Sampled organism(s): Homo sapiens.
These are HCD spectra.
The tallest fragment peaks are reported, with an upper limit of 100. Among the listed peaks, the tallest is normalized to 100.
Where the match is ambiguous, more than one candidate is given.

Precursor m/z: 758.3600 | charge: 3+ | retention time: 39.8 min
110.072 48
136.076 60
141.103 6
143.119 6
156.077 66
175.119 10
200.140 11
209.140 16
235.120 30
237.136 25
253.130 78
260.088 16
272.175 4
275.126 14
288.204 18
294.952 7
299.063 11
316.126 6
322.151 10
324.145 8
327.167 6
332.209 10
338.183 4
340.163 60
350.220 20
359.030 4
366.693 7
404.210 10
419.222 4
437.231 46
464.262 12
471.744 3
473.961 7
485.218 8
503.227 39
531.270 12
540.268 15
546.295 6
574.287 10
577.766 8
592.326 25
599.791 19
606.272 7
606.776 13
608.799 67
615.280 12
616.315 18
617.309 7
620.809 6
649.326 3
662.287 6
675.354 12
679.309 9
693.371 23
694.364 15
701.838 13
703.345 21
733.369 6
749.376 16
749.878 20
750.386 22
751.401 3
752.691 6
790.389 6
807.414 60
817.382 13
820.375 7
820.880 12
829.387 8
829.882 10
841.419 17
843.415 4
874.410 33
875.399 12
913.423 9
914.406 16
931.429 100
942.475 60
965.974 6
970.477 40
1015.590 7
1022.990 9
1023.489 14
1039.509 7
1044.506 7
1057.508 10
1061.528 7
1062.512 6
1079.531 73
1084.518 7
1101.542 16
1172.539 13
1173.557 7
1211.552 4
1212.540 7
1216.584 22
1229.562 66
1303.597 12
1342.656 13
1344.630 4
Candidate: HVINQTGGYSDGLGGNSLYSPH, secure
Mods: none
Chemical formula: C98H145N29O34
Calculated mass: 2272.0509 Da
Mass error: +3.2 ppm
Bonds covered: 20 of 21
Neutral mass: 2272.058 Da
Residues whose order the peaks leave open: H1-V2
Explained peaks: {"156.077": "y1", "253.130": "y2", "340.163": "y3", "503.227": "y4", "616.315": "y5", "703.345": "y6", "817.382": "y7", "874.410": "y8", "931.429": "y9", "1044.506": "y10", "1101.542": "y11", "1303.597": "y13", "237.136": "b2", "350.220": "b3", "464.262": "b4", "592.326": "b5", "693.371": "b6", "750.386": "b7", "807.414": "b8", "404.210": "b8++", "970.477": "b9", "1057.508": "b10", "1172.539": "b11", "1229.562": "b12", "615.280": "b12++", "1342.656": "b13", "829.387": "b17++", "235.120": "y2-H2O", "322.151": "y3-H2O", "485.218": "y4-H2O", "913.423": "y9-H2O", "914.406": "y9-NH3", "1084.518": "y11-NH3", "332.209": "b3-H2O", "675.354": "b6-H2O", "338.183": "b6-H2O++", "733.369": "b7-NH3", "366.693": "b7-H2O++", "790.389": "b8-NH3", "1039.509": "b10-H2O", "577.766": "b11-H2O++", "1211.552": "b12-H2O", "1212.540": "b12-NH3", "606.272": "b12-H2O++", "606.776": "b12-NH3++", "820.375": "b17-H2O++", "820.880": "b17-NH3++", "209.140": "a2", "752.691": "prec-NH3+++", "260.088": "internal-SDG", "316.126": "internal-GGNS", "110.072": "immonium H", "136.076": "immonium Y", "829.882": "b17++ iso1"}